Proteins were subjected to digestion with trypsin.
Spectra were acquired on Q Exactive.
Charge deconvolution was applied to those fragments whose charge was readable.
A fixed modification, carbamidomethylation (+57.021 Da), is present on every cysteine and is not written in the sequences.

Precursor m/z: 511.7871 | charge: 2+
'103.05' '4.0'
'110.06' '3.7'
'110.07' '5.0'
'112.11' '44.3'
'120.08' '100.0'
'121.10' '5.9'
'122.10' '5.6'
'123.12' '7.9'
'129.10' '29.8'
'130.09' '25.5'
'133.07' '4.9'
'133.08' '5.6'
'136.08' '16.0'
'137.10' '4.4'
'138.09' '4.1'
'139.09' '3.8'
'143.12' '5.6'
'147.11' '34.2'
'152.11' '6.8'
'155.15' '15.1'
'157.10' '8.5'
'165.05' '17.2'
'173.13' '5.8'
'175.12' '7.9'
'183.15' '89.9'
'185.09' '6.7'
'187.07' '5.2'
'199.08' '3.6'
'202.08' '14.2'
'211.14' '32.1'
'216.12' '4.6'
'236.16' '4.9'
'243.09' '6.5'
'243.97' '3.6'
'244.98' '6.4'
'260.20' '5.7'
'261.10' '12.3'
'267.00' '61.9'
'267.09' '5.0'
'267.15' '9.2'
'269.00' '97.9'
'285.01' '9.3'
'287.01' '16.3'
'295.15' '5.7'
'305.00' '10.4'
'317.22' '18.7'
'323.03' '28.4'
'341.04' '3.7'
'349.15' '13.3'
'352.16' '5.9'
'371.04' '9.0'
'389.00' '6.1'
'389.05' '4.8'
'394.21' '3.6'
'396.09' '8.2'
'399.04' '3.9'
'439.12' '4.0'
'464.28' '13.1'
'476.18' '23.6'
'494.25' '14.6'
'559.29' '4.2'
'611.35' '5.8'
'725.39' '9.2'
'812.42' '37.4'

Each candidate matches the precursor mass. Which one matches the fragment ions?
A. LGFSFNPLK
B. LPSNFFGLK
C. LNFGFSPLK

Pick B, LPSNFFGLK.

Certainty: firm, 99%
Marked peaks:
120.08  imm. F
129.10  y1-H2O
130.09  y1-NH3
147.11  y1
183.15  a2
211.14  b2
260.20  y2
317.22  y3
352.16  int FFG
394.21  b4-H2O
464.28  y4
559.29  b5
611.35  y5
725.39  y6
812.42  y7